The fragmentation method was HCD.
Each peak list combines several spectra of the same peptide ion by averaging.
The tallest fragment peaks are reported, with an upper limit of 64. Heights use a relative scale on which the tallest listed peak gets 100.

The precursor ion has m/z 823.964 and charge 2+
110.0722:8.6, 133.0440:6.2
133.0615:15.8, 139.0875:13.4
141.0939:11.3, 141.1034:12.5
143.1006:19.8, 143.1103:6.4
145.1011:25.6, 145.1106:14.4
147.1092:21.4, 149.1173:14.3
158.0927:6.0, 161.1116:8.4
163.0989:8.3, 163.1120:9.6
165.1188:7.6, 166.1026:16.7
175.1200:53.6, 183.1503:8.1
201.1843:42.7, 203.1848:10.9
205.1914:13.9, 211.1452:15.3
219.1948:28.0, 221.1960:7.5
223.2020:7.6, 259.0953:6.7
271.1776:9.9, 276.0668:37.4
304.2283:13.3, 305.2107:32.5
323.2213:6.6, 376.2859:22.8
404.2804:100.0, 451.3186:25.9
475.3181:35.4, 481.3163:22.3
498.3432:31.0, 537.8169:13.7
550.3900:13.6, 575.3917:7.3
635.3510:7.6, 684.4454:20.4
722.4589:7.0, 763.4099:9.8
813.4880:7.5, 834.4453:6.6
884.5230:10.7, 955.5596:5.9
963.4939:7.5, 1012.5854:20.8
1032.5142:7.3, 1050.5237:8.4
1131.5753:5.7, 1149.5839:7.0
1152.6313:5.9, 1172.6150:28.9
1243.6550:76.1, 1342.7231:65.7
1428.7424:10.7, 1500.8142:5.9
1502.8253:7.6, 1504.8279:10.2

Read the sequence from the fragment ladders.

The precursor has m/z 823.964 and charge 2+, which gives a neutral mass of 1645.913 Da.

y series | from C-terminus | start H2O + H+ (19.018):
y1 175.1200: +156.1022 = R
y? 498.3432: +323.2232 = a gap that this step does not resolve
y? 684.4454: +186.1022 = a gap (could be S + V, in either order)
y? 813.4880: +129.0426 = E
y? 884.5230: +71.0350 = A
y? 955.5596: +71.0366 = A
y? 1012.5854: +57.0258 = G
y? 1172.6150: +160.0296 = a gap (could be C + G, in either order)
y? 1243.6550: +71.0400 = A
Final y -> MH+: 403.27 = V with the terminal +304.21

Reading the b ions from the N-terminus, with a proton (1.007) as the start:
b1 404.2804: +403.2731 = V with the terminal +304.21
b2 475.3181: +71.0377 = A
b? 635.3510: +160.0329 = a gap (could be C + G, in either order)
b? 763.4099: +128.0589 = a gap (could be Q, or A + G, in either order)
b? 834.4453: +71.0354 = A
b? 963.4939: +129.0486 = E
b? 1050.5237: +87.0298 = S
b? 1149.5839: +99.0602 = V

Sequence with mass gaps: (+304.21)-VA[gap 160.0329]GAAESV[gap 323.2232]R.

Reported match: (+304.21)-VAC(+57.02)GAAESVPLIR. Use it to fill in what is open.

C(+57.02) weighs 160.031, for the gap of 160.0329.
PLI weighs 323.221, for the gap of 323.2232.
Calculated mass 1645.913 Da; observed 1645.913 Da.

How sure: 0.99
Fragment assignments:
133.0440 Imm-C(cam)
158.0927 y1-NH3
175.1200 y1
183.1503 int PL-CO
211.1452 int PL
271.1776 y2-NH3
305.2107 intact tag
376.2859 a1
404.2804 b1
475.3181 b2
481.3163 y4-NH3
498.3432 y4
635.3510 b3
684.4454 y6
763.4099 b5
813.4880 y7
834.4453 b6
884.5230 y8
955.5596 y9
963.4939 b7
1012.5854 y10
1032.5142 b8-H2O
1050.5237 b8
1131.5753 b9-H2O
1149.5839 b9
1172.6150 y11
1243.6550 y12